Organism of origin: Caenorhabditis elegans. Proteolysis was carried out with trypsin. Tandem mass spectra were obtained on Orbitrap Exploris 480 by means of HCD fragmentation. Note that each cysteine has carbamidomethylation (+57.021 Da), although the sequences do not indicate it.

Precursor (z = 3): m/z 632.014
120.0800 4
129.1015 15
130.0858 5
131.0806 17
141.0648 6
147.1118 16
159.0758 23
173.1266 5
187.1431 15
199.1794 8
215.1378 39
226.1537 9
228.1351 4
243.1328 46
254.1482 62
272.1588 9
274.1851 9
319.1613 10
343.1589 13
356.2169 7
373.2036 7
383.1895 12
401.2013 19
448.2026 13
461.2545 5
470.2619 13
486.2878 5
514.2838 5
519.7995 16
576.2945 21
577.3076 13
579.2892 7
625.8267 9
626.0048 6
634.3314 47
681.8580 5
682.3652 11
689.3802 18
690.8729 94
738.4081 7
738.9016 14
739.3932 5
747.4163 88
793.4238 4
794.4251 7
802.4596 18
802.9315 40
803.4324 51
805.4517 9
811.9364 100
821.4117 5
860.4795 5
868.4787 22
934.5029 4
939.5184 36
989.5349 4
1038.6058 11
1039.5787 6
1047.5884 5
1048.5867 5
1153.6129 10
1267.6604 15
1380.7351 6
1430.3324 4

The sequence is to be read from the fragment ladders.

The 3+ precursor at m/z 632.014 corresponds to a neutral mass of 1893.020 Da.

We read the y series from the C-terminus, starting from water plus a proton (19.018):
y1 147.1118: +128.0940 = K
y3 319.1613: +172.0495 = a gap (could be D + G, in either order)
y4 448.2026: +129.0413 = E
y5 576.2945: +128.0919 = K
y6 689.3802: +113.0857 = L/I
y7 802.4596: +113.0794 = L/I
y8 939.5184: +137.0588 = H
y10 1153.6129: +214.0945 = a gap (could be D + V, in either order)
y11 1267.6604: +114.0475 = N
y12 1380.7351: +113.0747 = L/I
End of the y ladder to MH+: 513.29 = a gap of unknown composition

b series (read from the N-terminus; start 1.007, a proton):
b2 159.0758: +158.0685 = a gap (could be A + S, or G + T, in either order)
b3 272.1588: +113.0830 = L/I
b4 401.2013: +129.0425 = E
b5 514.2838: +113.0825 = L/I

Sequence with mass gaps: {158.0685}LELLN{214.0945}HLLKE{172.0495}K. I and L are not distinguished.

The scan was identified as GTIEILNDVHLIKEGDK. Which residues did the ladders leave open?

The gap of 158.0685 is GT, calculated 158.069.
The gap of 214.0945 is DV, calculated 214.095.
The gap of 172.0495 is GD, calculated 172.048.
Total: 1893.021 Da calculated, 1893.020 Da from the precursor.

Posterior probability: 0.99
Assignments: 811.9364: y_14^2, 690.8729: y_12^2, 747.4163: y_13^2, 254.1482: b_3-H2O, 803.4324: y_14-NH3^2, 634.3314: y_11^2, 243.1328: int. IE, 802.9315: y_14-H2O^2, 215.1378: int. TI, 939.5184: y_8, 159.0758: b_2, 868.4787: y_15^2, 576.2945: y_5, 401.2013: b_4, 802.4596: y_7, 689.3802: y_6, 131.0806: a_2, 147.1118: y_1, 519.7995: y_9^2, 187.1431: int. TI-CO, 129.1015: y_1-H2O, 1267.6604: y_11, 738.9016: y_13-NH3^2, 343.1589: int. LND, 577.3076: y_10^2, 470.2619: y_8^2, 448.2026: y_4, 383.1895: b_4-H2O, 682.3652: y_12-NH3^2, 319.1613: y_3, 1153.6129: y_10, 272.1588: b_3, 625.8267: y_11-NH3^2, 356.2169: int. IEI, 738.4081: y_13-H2O^2, 373.2036: a_4, 141.0648: b_2-H2O, 626.0048: p-H2O^3, 1380.7351: y_12, 514.2838: b_5, 130.0858: y_1-NH3, 486.2878: a_5, 461.2545: y_8-H2O^2, 228.1351: int. LN